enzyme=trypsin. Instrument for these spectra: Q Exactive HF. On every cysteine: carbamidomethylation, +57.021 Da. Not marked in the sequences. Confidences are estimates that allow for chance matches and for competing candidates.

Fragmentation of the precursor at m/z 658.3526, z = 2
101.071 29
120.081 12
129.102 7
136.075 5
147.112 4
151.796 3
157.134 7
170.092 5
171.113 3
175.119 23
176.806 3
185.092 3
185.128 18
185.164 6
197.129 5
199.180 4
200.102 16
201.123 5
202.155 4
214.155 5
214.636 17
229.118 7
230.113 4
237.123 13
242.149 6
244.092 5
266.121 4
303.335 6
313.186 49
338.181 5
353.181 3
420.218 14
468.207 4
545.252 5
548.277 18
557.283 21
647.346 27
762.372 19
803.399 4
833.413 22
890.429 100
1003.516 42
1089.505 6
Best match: LAQLGADVQASSR
ID confidence: confident, 99%
Mods: none | Formula: C54H94N18O20 | Calculated mass: 1314.6892 Da | Mass error: +1.1 ppm | Bond coverage: 9 of 12 | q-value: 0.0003 | Neutral mass: 1314.691 Da | Order not shown by the fragments: L1-A2, A10-S12
Labelled peaks: 101.071 is Imm-Q; 157.134 is a2; 171.113 is int(LG); 175.119 is y1; 185.128 is b2; 200.102 is int(AQ); 214.155 is int(QL-CO); 242.149 is int(QL); 244.092 is int(GAD); 313.186 is b3; 420.218 is y4; 548.277 is y5; 557.283 is y11-H2O++; 647.346 is y6; 762.372 is y7; 833.413 is y8; 890.429 is y9; 1003.516 is y10